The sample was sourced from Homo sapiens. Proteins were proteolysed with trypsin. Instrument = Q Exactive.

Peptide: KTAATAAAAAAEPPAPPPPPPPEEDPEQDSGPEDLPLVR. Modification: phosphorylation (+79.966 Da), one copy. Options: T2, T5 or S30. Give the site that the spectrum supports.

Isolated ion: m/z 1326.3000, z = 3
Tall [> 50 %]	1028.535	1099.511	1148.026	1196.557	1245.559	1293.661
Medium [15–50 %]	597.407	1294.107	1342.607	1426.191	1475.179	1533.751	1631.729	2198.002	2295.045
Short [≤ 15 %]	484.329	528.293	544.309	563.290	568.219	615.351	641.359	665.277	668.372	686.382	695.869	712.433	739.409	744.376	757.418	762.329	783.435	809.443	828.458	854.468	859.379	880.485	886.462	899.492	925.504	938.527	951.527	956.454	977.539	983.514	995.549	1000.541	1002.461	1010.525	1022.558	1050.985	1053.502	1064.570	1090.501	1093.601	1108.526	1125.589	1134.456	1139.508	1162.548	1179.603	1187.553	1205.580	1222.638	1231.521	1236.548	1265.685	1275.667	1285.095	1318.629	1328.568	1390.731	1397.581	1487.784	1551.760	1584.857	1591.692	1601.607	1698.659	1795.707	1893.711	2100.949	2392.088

Putting the modification on S30 matches b12 at 1028.535, y22++ at 1245.559 and y24++ at 1342.607; putting it on T5 does not. The signal assigned to b12 at 1028.535, y22++ at 1245.559 and y24++ at 1342.607 is compatible with S30 and not with T2. Modified at S30: KTAATAAAAAAEPPAPPPPPPPEEDPEQDS[+79.9663]GPEDLPLVR.

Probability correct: 99%
Peak assignments:
y4: 484.329
y5 +L: 597.407
y6 +D: 712.433
y8 +PE: 938.527
y9 +G: 995.549
y10 +S[+79.9663]: 1162.548
y14: 1631.729
y22++: 1245.559
y24++ +PP: 1342.607
y27++ +PPA: 1475.179
b6: 544.309
b7 +A: 615.351
b8 +A: 686.382
b9 +A: 757.418
b10 +A: 828.458
b11 +A: 899.492
b12 +E: 1028.535
b13 +P: 1125.589
b14 +P: 1222.638
b16 +AP: 1390.731
b16++: 695.869
b17 +P: 1487.784
y9-H2O: 977.539
y10-H3PO4: 1064.570
y11-H3PO4: 1179.603
y14-H3PO4: 1533.751
y18-H3PO4++: 1002.461
y19-H3PO4++: 1050.985
y20-H3PO4++: 1099.511
y20-H2O++: 1139.508
y22-H3PO4++: 1196.557
y22-H2O++: 1236.548
y27-H3PO4++: 1426.191
b8-H2O: 668.372
b9-H2O: 739.409
b12-H2O: 1010.525
b15-H2O: 1275.667
a12: 1000.541
internal PPPEED: 665.277